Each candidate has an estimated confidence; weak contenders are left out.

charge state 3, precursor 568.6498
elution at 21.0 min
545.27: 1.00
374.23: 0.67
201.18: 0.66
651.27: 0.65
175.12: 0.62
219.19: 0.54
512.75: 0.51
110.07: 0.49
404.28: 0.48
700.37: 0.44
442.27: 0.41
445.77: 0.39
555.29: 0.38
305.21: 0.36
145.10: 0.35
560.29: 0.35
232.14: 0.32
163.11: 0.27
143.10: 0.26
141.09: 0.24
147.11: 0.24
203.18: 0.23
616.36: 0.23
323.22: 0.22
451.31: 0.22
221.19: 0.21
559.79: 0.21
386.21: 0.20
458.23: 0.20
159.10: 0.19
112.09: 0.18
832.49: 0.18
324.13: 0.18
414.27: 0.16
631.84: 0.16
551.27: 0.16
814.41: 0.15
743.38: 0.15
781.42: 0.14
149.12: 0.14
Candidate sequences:
1. [iTRAQ8plex]-HAWDK[iTRAQ8plex]PEGR - 99%
Elemental formula: C62[13C]14H118N22[15N]2O20 | Theoretical neutral mass: 1702.9365 Da | Precursor error: -5.2 ppm | Explained intensity: 23% | Measured neutral mass: 1702.928 Da | Stretches of unproven order: A2-D4, P6-E7
Fragment matches: 175.12 -> y1, 110.07 -> imm H, 442.27 -> b1, 445.77 -> y5 2+, 232.14 -> y2, 458.23 -> y4, 112.09 -> imm R-NH3, 414.27 -> a1, 631.84 -> y8 2+, 814.41 -> b4

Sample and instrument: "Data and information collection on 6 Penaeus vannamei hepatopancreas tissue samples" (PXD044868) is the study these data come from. The sample was taken from Penaeus vannamei. Shrimp (Penaeus vannamei) were injected with dsRNA against interferon regulatory factor (PvIRF) or control EGFP dsRNA, then infected with white spot syndrome virus 12 h later. Hepatopancreas was collected 12 h after infection, pooled into three subgroups per group, and profiled by iTRAQ quantitative proteomics. Proteins were subjected to digestion with trypsin. The instrument in this experiment was Q Exactive HF.